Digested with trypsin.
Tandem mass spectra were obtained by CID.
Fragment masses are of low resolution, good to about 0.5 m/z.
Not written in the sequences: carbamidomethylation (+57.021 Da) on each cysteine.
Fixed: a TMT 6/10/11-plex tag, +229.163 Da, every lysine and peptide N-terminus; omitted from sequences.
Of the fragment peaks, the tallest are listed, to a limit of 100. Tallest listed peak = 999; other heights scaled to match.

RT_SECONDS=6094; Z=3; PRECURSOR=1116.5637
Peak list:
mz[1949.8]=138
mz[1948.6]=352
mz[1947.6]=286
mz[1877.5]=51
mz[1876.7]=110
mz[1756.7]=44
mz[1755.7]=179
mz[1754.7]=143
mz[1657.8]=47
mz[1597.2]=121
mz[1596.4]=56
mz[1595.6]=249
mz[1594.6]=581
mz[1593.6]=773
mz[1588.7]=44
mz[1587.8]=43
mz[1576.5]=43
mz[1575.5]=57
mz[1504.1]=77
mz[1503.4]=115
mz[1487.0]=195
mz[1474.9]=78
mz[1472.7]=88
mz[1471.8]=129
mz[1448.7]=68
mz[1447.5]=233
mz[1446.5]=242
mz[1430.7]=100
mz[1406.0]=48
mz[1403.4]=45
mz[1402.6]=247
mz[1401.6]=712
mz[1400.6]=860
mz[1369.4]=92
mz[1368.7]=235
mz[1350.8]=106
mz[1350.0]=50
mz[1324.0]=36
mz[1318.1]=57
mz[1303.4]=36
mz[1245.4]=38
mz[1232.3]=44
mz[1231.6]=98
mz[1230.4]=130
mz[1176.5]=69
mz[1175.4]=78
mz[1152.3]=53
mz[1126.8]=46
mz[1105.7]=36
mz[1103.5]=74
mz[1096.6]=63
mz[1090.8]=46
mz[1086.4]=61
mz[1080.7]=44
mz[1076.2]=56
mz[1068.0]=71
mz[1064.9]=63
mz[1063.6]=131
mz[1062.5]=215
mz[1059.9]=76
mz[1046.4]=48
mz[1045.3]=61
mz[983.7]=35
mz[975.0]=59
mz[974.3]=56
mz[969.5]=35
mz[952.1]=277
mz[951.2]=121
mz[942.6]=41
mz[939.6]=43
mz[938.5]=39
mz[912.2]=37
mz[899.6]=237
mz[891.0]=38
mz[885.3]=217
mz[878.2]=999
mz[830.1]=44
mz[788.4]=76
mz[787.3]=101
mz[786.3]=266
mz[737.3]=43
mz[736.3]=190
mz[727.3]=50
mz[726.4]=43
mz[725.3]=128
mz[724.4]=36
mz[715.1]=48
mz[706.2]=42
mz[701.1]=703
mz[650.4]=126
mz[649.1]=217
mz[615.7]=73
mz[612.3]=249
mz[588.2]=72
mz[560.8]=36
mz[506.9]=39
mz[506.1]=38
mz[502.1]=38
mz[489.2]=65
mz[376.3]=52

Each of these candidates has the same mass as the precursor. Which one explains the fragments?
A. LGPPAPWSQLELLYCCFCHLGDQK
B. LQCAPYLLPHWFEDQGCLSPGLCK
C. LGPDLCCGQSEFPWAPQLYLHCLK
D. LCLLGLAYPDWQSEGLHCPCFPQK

Answer: C
Matched b and y ion counts: 6 for A, 14 for B, 35 for C and 9 for D.

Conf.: 99%
Fragment matches: 376.3 is y1, 489.2 is y2, 588.2 is y7(2+), 612.3 is b4, 649.1 is y3, 701.1 is y9(2+), 725.3 is b5, 726.4 is b5 M+1, 736.3 is y10(2+), 786.3 is y4, 787.3 is y4 M+1, 878.2 is y12(2+), 885.3 is b6, 899.6 is y5, 951.2 is y21(3+) or y13(2+), 974.3 is b15(2+), 1045.3 is b7, 1046.4 is b7 M+1, 1062.5 is y6, 1063.6 is y6 M+1, 1175.4 is y7, 1176.5 is y7 M+1, 1230.4 is b9, 1231.6 is b9 M+1, 1350.0 is b21(2+), 1368.7 is y20(2+), 1400.6 is y9, 1401.6 is y9 M+1, 1430.7 is b22(2+), 1446.5 is b11, 1447.5 is b11 M+1, 1471.8 is y10, 1472.7 is y10 M+1, 1487.0 is b23(2+), 1503.4 is y23(2+), 1575.5 is b12-H2O, 1576.5 is b12-H2O M+1, 1593.6 is b12, 1594.6 is b12 M+1, 1657.8 is y11, 1754.7 is y12, 1755.7 is y12 M+1, 1876.7 is b14, 1877.5 is b14 M+1, 1947.6 is b15, 1948.6 is b15 M+1